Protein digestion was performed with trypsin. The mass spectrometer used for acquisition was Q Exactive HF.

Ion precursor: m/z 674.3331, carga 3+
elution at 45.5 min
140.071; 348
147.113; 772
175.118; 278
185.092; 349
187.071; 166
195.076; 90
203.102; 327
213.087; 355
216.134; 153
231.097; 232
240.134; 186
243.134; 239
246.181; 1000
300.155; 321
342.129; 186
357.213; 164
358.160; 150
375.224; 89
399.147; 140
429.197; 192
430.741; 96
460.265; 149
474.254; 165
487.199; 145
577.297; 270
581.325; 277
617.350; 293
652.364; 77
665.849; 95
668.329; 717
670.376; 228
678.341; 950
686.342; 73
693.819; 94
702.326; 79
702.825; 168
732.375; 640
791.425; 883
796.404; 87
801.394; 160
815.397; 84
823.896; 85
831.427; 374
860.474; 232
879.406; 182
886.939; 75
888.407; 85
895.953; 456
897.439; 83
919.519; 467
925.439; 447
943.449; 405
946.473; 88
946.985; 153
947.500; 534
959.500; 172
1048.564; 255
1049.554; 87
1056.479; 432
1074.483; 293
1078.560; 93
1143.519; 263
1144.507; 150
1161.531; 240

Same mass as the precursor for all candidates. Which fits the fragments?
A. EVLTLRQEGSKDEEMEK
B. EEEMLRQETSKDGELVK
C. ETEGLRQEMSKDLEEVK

Option C. b and y ions matched: 2 for A, 4 for B and 22 for C.

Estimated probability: 99%
Peak labels:
147.113: y1
203.102: a2
213.087: b2-H2O
216.134: int. SK
231.097: b2
243.134: int. LE
246.181: y2
342.129: b3-H2O
357.213: y3-H2O
358.160: int. DLE
375.224: y3
399.147: b4-H2O
430.741: y7²⁺
474.254: y8²⁺
617.350: y5
668.329: y11²⁺
686.342: b6
693.819: b12-H2O²⁺
702.825: b12²⁺
732.375: y6
796.404: b7-H2O
823.896: b14²⁺
831.427: y14²⁺
860.474: y7
879.406: b15-H2O²⁺
886.939: y15-H2O²⁺
888.407: b15²⁺
895.953: y15²⁺
925.439: b8-H2O
943.449: b8
946.473: y16²⁺
947.500: y8
1056.479: b9-H2O
1074.483: b9
1078.560: y9
1143.519: b10-H2O
1144.507: b10-NH3
1161.531: b10
Likely interfering peptide: ADLEKLTSLSDR (2+, m/z 674.36): y1 175.118, b2 187.071, b3 300.155, b4 429.197, y5 577.297, b6 670.376, y6 678.341, y7 791.425, y8 919.519, y9 1048.564